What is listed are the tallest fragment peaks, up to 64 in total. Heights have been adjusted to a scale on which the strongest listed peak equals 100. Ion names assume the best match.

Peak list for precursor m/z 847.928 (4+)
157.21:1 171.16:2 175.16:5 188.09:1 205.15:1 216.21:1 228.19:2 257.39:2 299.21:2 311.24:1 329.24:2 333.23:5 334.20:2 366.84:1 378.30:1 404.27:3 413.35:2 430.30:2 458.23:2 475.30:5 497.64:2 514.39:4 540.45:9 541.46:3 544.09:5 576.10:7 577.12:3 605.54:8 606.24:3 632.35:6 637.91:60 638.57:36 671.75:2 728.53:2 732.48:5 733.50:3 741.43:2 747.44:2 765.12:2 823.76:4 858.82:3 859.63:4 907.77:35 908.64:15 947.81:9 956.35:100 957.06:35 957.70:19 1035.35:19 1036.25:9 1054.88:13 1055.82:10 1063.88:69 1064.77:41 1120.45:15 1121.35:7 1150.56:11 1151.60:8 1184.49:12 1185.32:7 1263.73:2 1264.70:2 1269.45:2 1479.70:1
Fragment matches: {"y1": 175.16, "b2": 205.15, "b3": 333.23, "b4": 404.27, "b5": 475.30, "y4": 514.39, "b11++": 540.45, "y10++": 544.09, "y17+++": 605.54, "y18+++": 637.91, "y6": 732.48, "y22+++": 747.44, "y15++": 823.76, "y17++": 907.77, "y18++": 956.35, "y20++": 1035.35, "y21-H2O++ or y21-NH3++": 1054.88, "y21++": 1063.88, "y22++": 1120.45, "b12": 1150.56, "b12 isotope": 1151.60, "y24++": 1184.49, "b13": 1263.73, "b13 isotope": 1264.70}
Candidate sequences:
1. FGQAATM[Oxidation]EGIGAIGGTPPAFNRAAPGAEFAPNKR (99%)
Molecular formula: C149H230N44O45S | Calculated mass: 3387.6782 Da | Matched intensity: 61% | Bonds covered: 16 of 33 | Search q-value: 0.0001 | Protein: Non-POU domain-containing octamer-binding protein (NONO, Q15233) | Precursor neutral mass: 3387.683 Da

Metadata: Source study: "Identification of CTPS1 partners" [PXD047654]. The biological source of the sample is Homo sapiens. Enzyme used for proteolysis: trypsin. Instrument = Orbitrap Fusion; fragmentation = HCD. Fragment masses are of low resolution, good to about 0.5 m/z.